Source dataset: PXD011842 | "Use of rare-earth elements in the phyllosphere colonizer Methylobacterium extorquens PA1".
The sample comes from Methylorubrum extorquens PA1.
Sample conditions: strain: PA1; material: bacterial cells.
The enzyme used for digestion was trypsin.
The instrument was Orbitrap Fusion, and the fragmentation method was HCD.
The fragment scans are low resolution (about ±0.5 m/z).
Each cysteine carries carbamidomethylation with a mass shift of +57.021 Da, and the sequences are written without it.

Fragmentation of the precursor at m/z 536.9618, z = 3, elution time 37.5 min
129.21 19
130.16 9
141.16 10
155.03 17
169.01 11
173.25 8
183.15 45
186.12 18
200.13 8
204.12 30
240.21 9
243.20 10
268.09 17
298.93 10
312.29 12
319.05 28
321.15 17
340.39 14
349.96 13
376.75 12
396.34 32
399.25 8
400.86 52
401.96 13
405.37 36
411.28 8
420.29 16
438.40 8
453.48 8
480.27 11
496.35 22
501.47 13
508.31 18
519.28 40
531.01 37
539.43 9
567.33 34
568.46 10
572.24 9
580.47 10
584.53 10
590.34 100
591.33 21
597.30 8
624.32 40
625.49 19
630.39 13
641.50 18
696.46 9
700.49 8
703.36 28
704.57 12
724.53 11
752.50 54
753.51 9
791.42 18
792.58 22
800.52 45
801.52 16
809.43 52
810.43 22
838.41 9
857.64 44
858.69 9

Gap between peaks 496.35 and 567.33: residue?
Taking the difference yields 70.98, in agreement with alanine (A), residue mass 71.04.

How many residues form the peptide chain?
The peptide has 16 residues.

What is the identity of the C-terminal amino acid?
K = lysine.

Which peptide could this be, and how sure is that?
LREPAGQGPIASIDGK (99%)

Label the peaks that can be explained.
186.12 y2-H2O; 200.13 b3 2+; 204.12 y2; 319.05 y3; 376.75 b7 2+; 396.34 b8-H2O 2+; 399.25 b3; 400.86 y8 2+; 405.37 b8 2+; 496.35 b4; 519.28 y5; 531.01 precursor-H2O 3+; 567.33 b5; 568.46 b5 M+1; 580.47 b12-H2O 2+; 590.34 y6; 591.33 y6 M+1; 624.32 b6; 625.49 b6 M+1; 703.36 y7; 752.50 b7; 753.51 b7 M+1; 791.42 b8-H2O; 800.52 y8; 801.52 y8 M+1; 809.43 b8; 810.43 b8 M+1

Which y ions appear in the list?
y2, y3, y5, y6, y7 and y8.

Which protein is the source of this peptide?
NADH-quinone oxidoreductase subunit D (nuoD, A9W1N0), residues 280 to 295.

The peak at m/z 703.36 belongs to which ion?
It is y7 at m/z 703.36: the last 7 residues (IASIDGK), charge 1+.